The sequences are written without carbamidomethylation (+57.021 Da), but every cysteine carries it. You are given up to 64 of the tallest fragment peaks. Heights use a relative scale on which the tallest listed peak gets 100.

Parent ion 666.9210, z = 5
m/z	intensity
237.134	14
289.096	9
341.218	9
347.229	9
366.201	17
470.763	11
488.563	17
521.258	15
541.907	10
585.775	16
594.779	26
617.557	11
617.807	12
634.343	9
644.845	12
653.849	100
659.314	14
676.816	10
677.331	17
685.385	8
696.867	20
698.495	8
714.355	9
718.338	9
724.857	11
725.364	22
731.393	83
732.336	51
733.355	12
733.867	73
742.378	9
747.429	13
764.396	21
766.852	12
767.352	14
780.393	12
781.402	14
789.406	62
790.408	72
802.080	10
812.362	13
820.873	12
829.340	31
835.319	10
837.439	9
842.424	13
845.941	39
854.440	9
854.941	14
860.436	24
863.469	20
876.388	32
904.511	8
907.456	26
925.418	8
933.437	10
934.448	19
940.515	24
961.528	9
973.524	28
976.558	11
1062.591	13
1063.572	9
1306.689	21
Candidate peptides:
#1 VHQHQDRGETFQCQLCPFTSSRHFSLK, probability 90%
Organism: Homo sapiens | Precursor neutral mass: 3329.569 Da
Peak assignments:
237.134	14	b(2)
289.096	9	int(QC)
341.218	9	unknown
347.229	9	y(3)
366.201	17	unknown
470.763	11	unknown
488.563	17	b(12)^3+
521.258	15	unknown
541.907	10	b(13)^3+
585.775	16	b(10)-H2O^2+
594.779	26	b(10)^2+
617.557	11	unknown
617.807	12	unknown
634.343	9	unknown
644.845	12	y(11)-H2O^2+
653.849	100	y(11)^2+
659.314	14	b(11)-H2O^2+
676.816	10	unknown
677.331	17	unknown
685.385	8	unknown
696.867	20	unknown
698.495	8	unknown
714.355	9	unknown
718.338	9	unknown
724.857	11	y(12)-H2O^2+
725.364	22	unknown
731.393	83	unknown
732.336	51	b(12)^2+
733.355	12	unknown
733.867	73	y(12)^2+
742.378	9	unknown
747.429	13	unknown
764.396	21	unknown
766.852	12	unknown
767.352	14	unknown
780.393	12	unknown
781.402	14	y(13)-H2O^2+
789.406	62	unknown
790.408	72	y(13)^2+
802.080	10	unknown
812.362	13	b(13)^2+
820.873	12	unknown
829.340	31	unknown
835.319	10	unknown
837.439	9	unknown
842.424	13	unknown
845.941	39	unknown
854.440	9	y(14)^2+
854.941	14	y(14)^2+ isotope
860.436	24	unknown
863.469	20	unknown
876.388	32	b(14)^2+
904.511	8	unknown
907.456	26	unknown
925.418	8	unknown
933.437	10	unknown
934.448	19	y(15)^2+
940.515	24	unknown
961.528	9	y(8)
973.524	28	unknown
976.558	11	unknown
1062.591	13	unknown
1063.572	9	unknown
1306.689	21	y(11)

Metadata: The sample derives from Homo sapiens. Recorded for this sample: strain: U2OS; treatment: hydroxyurea; time: 24 h; extract: His10-SUMO-2 conjugate purification (denaturing). Enzyme used for proteolysis: trypsin. Which fragmentation method? HCD.